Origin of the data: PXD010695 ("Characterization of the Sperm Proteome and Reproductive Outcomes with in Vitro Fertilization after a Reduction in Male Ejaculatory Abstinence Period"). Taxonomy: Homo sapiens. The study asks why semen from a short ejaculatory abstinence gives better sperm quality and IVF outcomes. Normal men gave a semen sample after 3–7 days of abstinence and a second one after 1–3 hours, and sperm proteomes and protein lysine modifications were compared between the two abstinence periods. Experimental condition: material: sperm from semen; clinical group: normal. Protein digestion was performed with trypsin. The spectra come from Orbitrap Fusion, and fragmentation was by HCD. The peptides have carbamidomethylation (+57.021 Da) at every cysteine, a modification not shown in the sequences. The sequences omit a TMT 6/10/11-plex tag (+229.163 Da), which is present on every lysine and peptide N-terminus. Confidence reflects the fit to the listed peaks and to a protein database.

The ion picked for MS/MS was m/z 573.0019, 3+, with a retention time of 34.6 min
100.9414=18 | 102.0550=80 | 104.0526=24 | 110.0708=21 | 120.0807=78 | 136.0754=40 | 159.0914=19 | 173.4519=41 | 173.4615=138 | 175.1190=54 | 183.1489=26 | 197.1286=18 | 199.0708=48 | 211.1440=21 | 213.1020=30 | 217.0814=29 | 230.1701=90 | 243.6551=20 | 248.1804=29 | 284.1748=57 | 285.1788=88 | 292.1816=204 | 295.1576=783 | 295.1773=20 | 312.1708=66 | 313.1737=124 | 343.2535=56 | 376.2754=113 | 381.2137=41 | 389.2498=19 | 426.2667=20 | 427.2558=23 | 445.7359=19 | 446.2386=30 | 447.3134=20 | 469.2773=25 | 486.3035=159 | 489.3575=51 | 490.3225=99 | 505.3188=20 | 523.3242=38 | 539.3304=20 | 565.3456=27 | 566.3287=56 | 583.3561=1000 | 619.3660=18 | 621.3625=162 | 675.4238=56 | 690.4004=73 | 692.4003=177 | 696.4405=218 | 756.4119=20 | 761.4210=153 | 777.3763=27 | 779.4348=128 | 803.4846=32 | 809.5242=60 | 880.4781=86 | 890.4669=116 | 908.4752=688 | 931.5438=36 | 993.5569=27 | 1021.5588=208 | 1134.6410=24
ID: IFMASEILPPTLR (almost certain, 99%)
PTMs: only the fixed ones; Monoisotopic mass: 1715.9847 Da; Error: -0.5 ppm; Matched intensity: 66%; Backbone bonds with an ion: 11 of 12; Precursor neutral mass: 1715.984 Da; Order not shown by the fragments: T11-L12
Explained peaks:
  583.3561 y5
  908.4752 b6
  696.4405 y6
  1021.5588 b7
  292.1816 y5++
  692.4003 b4
  621.3625 b3
  486.3035 y4
  761.4210 b5-H2O
  779.4348 b5
  890.4669 b6-H2O
  490.3225 b2
  230.1701 tag ion
  880.4781 a6
  102.0550 imm E
  120.0807 imm F
  809.5242 y7
  343.2535 b1
  566.3287 y5-NH3
  175.1190 y1
  199.0708 int SE-H2O
  217.0814 int SE
  565.3456 y5-H2O
  183.1489 int LP-CO
  469.2773 y4-NH3
  1134.6410 b8
  104.0526 imm M
  211.1440 int LP
  243.6551 y4++
  389.2498 y3